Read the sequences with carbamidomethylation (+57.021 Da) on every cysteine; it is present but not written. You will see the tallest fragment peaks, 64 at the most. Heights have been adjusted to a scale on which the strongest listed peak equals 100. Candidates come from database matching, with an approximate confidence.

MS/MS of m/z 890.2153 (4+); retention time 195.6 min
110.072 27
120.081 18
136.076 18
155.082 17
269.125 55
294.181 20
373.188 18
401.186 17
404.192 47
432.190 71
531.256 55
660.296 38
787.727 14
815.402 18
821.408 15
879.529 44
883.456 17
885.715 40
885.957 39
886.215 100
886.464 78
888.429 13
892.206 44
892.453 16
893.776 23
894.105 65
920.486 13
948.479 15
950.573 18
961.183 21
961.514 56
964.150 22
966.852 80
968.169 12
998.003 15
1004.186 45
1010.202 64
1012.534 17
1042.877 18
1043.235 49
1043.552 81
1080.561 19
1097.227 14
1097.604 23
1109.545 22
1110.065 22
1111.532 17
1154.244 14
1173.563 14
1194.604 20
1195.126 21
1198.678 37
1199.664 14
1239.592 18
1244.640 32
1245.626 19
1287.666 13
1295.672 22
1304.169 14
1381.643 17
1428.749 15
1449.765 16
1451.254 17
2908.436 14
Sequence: PGNYVEPTIVTGLGHDASIAHTETFAPILYVFK (90%)
Chemical formula: C166H249N39O48 | From protein: Alpha-aminoadipic semialdehyde dehydrogenase (ALDH7A1, P49419) | Species: Homo sapiens
Peak labels: 110.07: H immonium, 120.08: F immonium, 136.08: Y immonium, 155.08: b2, 269.13: b3, 294.18: y2, 404.19: a4, 432.19: b4, 531.26: b5, 660.30: b6, 879.53: y7, 885.72: precursor-18^4, 885.96: precursor-17^4, 886.22: precursor-17^4 iso1, 886.46: precursor-17^4 iso2, 893.78: b26^3, 894.11: b26^3 iso1, 950.57: y8, 966.85: y27^3, 1042.88: y29^3, 1080.56: y19^2, 1097.23: y30^3, 1154.24: y32^3, 1198.68: y10, 1244.64: y23^2, 1428.75: y12, 1449.77: y27^2

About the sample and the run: Organism(s): Homo sapiens. Conditions of this sample: material: FFPE prostate tissue; extract: whole cell protein extract; method: super-SILAC spike-in, SAX fractionation, Q Exactive. The proteins were cleaved with trypsin. MS2 fragmentation method: HCD.